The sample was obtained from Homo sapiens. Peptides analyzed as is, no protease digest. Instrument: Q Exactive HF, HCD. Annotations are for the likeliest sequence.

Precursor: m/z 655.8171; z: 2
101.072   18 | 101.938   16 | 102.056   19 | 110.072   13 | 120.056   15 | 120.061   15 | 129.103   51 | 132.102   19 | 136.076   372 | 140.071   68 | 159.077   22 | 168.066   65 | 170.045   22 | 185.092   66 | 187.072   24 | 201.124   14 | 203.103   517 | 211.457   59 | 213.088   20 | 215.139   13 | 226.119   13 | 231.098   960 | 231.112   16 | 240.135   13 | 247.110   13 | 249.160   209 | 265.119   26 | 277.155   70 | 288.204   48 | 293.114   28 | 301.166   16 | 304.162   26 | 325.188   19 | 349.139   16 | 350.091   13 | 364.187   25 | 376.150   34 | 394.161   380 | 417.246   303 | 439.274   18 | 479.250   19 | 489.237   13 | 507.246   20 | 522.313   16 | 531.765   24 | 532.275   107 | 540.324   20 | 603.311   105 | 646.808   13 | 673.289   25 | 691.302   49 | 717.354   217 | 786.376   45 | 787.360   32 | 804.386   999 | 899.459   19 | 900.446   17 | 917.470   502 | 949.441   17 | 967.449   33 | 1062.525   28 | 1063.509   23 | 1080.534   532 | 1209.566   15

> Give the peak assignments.
102.056 → E immonium
132.102 → y(1)
136.076 → Y immonium
159.077 → internal AD-CO
187.072 → internal AD
201.124 → internal LS
203.103 → a(2)
213.088 → b(2)-H2O
231.098 → b(2)
249.160 → internal YL-CO
265.119 → internal EY-CO
277.155 → internal YL
288.204 → y(2)
293.114 → internal EY
364.187 → internal YLS
376.150 → b(3)-H2O
394.161 → b(3)
417.246 → y(3)
479.250 → a(4)
489.237 → b(4)-H2O
507.246 → b(4)
531.765 → y(9)-H2O 2+
532.275 → y(4)
603.311 → y(5)
646.808 → prec-H2O 2+
717.354 → y(6)
786.376 → y(7)-H2O
787.360 → y(7)-NH3
804.386 → y(7)
899.459 → y(8)-H2O
900.446 → y(8)-NH3
917.470 → y(8)
1062.525 → y(9)-H2O
1063.509 → y(9)-NH3
1080.534 → y(9)
1209.566 → y(10)

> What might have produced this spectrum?
TEYLSNADERL
Confidence: near certain
Next best: nothing close

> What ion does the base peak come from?
Identity of m/z 804.386: y(7) - the last 7 residues (SNADERL), charge 1+.

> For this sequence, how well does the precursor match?
Theoretical m/z 655.8148; mass error +3.5 ppm.

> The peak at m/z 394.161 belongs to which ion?
The peak at m/z 394.161 is assigned to b(3), which represents the first 3 residues (TEY), charge 1+.